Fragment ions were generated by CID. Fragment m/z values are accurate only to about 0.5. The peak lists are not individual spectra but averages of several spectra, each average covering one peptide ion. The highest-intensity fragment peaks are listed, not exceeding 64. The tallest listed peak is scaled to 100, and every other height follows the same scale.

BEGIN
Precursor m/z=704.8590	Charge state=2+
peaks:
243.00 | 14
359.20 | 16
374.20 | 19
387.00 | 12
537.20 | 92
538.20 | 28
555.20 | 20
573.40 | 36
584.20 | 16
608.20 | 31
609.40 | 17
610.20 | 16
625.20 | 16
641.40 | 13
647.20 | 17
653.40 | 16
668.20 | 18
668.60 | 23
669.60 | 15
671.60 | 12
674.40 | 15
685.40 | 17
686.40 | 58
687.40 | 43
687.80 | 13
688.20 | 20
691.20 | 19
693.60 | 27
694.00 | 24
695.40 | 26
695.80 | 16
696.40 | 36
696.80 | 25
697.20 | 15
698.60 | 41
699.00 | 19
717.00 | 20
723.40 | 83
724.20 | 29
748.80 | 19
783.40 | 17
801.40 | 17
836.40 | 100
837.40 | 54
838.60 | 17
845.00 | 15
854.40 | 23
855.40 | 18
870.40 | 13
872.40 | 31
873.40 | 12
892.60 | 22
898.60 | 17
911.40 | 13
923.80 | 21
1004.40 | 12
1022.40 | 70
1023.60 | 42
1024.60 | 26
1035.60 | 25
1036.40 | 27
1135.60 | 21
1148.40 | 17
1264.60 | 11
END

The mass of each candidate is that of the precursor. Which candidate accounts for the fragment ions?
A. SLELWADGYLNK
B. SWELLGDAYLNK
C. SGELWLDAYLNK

C, i.e. SGELWLDAYLNK. Compare the matched b and y ions: 5 for A, 10 for B and 15 for C.

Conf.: 0.99
Ion assignments:
y3 +LNK 374.20
y4 +Y 537.20
y5 +A 608.20
y6 +D 723.40
y7 +L 836.40
y8 +W 1022.40
y9 +L 1135.60
y10 +E 1264.60
b4 387.00
b5 +W 573.40
b6 +L 686.40
b7 +D 801.40
b8 +A 872.40
b9 +Y 1035.60
b10 +L 1148.40
b5-H2O 555.20
b6-H2O 668.20
b7-H2O 783.40
b8-H2O 854.40
a4 359.20
prec-H2O^2 695.80
y4 iso1 538.20
y7 iso1 837.40
b8 iso1 873.40
y8 iso1 1023.60